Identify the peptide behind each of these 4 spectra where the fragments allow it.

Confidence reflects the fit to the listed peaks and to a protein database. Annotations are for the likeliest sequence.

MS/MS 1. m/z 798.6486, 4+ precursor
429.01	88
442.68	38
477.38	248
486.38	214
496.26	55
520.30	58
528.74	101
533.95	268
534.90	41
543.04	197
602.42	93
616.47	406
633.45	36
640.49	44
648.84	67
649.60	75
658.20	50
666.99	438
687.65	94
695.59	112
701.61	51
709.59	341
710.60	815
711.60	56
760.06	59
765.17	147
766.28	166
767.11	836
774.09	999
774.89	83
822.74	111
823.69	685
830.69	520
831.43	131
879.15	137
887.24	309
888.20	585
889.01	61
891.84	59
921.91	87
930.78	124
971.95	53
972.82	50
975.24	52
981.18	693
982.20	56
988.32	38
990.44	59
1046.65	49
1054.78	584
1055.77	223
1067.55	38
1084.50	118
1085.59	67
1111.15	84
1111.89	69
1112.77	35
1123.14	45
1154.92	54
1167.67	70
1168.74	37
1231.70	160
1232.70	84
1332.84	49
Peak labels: no ion series assigned
Sequences that fit: unknown

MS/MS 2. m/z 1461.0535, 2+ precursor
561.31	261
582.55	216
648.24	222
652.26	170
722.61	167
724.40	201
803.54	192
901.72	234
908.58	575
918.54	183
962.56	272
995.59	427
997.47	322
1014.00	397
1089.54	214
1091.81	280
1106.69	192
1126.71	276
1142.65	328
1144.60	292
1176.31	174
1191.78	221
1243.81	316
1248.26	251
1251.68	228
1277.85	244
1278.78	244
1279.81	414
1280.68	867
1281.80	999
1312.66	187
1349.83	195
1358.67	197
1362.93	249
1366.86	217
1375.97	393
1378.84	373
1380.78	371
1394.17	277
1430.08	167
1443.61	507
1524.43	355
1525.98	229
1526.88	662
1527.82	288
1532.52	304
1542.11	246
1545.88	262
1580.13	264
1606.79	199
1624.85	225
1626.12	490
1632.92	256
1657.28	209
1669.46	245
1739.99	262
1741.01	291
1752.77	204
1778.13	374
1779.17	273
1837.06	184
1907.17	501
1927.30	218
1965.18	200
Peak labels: no ion series assigned
Sequences that fit: unassigned

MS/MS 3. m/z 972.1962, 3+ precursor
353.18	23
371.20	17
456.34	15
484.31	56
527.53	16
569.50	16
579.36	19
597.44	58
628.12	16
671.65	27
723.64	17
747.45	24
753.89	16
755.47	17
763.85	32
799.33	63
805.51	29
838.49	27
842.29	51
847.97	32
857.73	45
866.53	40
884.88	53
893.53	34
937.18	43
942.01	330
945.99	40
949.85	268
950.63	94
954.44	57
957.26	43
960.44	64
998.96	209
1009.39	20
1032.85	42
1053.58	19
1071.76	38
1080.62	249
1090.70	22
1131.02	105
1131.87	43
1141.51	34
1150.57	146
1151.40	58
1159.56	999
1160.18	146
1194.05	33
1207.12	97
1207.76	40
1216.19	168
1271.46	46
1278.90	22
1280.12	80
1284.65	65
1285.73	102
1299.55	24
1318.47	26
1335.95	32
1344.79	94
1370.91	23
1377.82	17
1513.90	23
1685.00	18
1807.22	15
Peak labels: 937.18 is y18++; 1080.62 is y21++ +SSI; 755.47 is b7+; 1150.57 is b23++; 1271.46 is b25++ +EL; 1071.76 is y21-H2O++; 1285.73 is y12+ or b12+
Sequences that fit:
1. TTLLNVLSSIDQISSGSVIANGQELNKL: very low, 25%
2. IASIEQLSNNEGIISALAFDQRGALKR: very low, 20%

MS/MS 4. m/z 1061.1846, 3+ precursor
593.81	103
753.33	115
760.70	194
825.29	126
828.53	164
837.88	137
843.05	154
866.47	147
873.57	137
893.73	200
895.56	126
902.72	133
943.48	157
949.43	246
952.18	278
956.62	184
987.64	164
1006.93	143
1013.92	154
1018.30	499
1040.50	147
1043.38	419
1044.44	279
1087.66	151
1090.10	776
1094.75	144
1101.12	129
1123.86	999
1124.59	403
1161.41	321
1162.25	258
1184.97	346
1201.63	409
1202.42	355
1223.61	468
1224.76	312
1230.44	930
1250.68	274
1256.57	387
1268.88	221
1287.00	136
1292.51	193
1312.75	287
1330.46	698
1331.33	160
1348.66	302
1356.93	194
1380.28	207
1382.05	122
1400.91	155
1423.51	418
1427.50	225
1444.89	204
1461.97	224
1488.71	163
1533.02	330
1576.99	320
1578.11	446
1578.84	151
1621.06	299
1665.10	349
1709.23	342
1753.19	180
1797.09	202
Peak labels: no ion series assigned
Sequences that fit: no confident match

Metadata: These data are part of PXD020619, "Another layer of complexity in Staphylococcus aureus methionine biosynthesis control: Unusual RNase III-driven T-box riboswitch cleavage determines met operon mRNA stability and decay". Species of origin: Staphylococcus aureus subsp. aureus str. Newman. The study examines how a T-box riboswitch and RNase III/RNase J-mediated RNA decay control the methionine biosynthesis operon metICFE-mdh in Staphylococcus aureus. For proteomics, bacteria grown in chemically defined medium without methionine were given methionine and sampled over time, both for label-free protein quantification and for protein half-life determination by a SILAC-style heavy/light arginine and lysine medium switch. The digestion used trypsin. Fragment masses are of low resolution, good to about 0.5 m/z.